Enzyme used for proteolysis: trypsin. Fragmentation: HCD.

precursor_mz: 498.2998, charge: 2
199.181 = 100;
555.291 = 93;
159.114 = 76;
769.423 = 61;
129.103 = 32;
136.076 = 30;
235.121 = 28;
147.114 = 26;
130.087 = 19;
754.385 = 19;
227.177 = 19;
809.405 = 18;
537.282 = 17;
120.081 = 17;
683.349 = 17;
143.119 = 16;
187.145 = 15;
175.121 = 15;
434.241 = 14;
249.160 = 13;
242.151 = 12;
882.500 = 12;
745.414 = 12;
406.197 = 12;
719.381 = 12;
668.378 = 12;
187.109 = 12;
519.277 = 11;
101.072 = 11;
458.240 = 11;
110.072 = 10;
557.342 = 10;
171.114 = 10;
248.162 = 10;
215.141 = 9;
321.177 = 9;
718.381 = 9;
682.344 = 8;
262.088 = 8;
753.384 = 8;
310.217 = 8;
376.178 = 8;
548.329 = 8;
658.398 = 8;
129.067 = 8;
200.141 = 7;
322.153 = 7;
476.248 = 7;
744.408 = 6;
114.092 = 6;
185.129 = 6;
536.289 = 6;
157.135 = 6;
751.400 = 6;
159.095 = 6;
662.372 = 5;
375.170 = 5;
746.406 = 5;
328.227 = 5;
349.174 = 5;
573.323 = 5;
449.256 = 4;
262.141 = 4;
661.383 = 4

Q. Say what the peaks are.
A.
147.114	y1
321.177	y3
458.240	y4
555.291	y5
668.378	y6
769.423	y7
882.500	y8
227.177	b2
328.227	b3
129.103	y1-H2O
130.087	y1-NH3
537.282	y5-H2O
310.217	b3-H2O
199.181	a2
187.145	int(IT-CO)
215.141	int(IT)
235.121	int(PH)
322.153	int(PHS)
449.256	int(TLPH)
110.072	H immonium

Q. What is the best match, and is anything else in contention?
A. {"IITLPHSSK": 0.99}

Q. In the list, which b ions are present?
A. b2 and b3.

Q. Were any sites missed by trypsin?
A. No site was missed.